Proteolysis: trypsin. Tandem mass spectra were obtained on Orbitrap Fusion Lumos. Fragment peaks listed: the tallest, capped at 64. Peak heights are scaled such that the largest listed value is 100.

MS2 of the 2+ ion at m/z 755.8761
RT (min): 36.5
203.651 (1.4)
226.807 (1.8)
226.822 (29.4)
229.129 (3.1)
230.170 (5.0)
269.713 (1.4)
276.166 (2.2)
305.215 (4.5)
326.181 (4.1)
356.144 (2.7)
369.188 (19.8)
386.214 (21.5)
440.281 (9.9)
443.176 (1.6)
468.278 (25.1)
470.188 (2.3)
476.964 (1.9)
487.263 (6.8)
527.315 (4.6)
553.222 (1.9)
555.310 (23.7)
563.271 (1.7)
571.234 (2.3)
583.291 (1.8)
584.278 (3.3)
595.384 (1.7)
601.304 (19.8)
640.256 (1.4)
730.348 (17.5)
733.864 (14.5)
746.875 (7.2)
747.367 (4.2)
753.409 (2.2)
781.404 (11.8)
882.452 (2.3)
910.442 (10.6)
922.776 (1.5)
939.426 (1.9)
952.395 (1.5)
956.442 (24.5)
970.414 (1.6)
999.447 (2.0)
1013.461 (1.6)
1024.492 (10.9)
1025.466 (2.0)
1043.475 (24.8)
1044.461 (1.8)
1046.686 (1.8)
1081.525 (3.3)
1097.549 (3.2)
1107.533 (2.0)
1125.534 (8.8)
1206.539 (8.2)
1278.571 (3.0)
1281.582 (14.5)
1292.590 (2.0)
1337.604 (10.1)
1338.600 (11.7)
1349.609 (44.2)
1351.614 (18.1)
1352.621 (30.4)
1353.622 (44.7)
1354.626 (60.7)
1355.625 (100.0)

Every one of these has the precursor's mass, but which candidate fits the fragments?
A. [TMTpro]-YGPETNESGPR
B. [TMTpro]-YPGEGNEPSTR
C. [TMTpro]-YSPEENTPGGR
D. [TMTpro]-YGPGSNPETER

[TMTpro]-YSPEENTPGGR, labeled C. Ion types: b and y; matched: 2 for A, 3 for B, 12 for C and 2 for D.

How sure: very high
Assigned peaks: y4 (386.214) | y5 (487.263) | y6 (601.304) | y7 (730.348) | y9 (956.442) | y10 (1043.475) | b1 (468.278) | b2 (555.310) | b4 (781.404) | b5 (910.442) | b6 (1024.492) | b7 (1125.534) | y4-NH3 (369.188) | y6-H2O (583.291) | y6-NH3 (584.278) | y10-H2O (1025.466) | b7-H2O (1107.533) | a1 (440.281) | a2 (527.315) | a4 (753.409) | a5 (882.452) | a7 (1097.549) | precursor-H2O 2+ (746.875) | precursor-NH3 2+ (747.367) | internal PEE (356.144) | internal SPEE (443.176) | internal PEEN (470.188) | internal PEENT (571.234) | whole tag (305.215)